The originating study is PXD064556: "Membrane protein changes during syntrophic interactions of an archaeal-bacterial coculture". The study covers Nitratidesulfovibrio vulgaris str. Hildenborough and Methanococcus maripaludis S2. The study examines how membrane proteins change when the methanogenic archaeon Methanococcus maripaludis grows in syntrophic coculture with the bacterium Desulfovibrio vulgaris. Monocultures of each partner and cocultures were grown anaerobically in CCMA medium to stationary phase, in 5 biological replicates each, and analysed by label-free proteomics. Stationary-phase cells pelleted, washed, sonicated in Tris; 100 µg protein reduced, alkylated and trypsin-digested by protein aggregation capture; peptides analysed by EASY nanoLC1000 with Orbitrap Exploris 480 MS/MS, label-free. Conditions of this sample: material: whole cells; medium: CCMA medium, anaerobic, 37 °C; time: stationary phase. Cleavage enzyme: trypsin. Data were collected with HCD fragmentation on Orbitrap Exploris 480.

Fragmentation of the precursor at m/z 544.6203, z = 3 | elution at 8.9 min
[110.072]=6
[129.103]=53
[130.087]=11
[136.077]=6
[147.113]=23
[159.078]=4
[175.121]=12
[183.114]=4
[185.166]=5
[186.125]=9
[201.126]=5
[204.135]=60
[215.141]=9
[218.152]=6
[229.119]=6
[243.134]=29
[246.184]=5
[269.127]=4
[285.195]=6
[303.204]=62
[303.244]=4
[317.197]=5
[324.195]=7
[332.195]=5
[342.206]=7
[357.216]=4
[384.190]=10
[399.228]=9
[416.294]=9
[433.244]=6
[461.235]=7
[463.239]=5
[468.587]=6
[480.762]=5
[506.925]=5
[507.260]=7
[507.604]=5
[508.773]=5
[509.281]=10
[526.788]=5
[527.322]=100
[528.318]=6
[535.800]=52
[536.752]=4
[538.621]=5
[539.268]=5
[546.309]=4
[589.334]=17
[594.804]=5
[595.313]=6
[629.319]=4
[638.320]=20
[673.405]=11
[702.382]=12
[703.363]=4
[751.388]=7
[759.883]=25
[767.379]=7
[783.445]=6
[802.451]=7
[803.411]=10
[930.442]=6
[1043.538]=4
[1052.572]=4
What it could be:
#1 LDKSHADYIKENAK | confident
PTMs: none; Elemental formula: C71H114N20O24; Error: +4.6 ppm; Matched intensity: 32%; Backbone bonds with an ion: 11 of 13; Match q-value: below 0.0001; Source protein: Chromosome partition protein Smc (smc1, Q6LXF4); Protein positions: 501-514; Taxon: Methanococcus maripaludis
Ions assigned: 110.072 -> imm. H, 129.103 -> y1-18, 130.087 -> y1-17, 136.077 -> imm. Y, 147.113 -> y1, 201.126 -> a2, 218.152 -> y2, 229.119 -> b2, 332.195 -> y3, 357.216 -> b3, 384.190 -> b7^2, 433.244 -> y7^2, 461.235 -> y4, 506.925 -> y13^3, 507.260 -> y13^3 13C, 538.621 -> p-18^3, 589.334 -> y5, 594.804 -> y10^2, 629.319 -> y11-18^2, 638.320 -> y11^2, 759.883 -> y13^2, 767.379 -> b7, 930.442 -> b8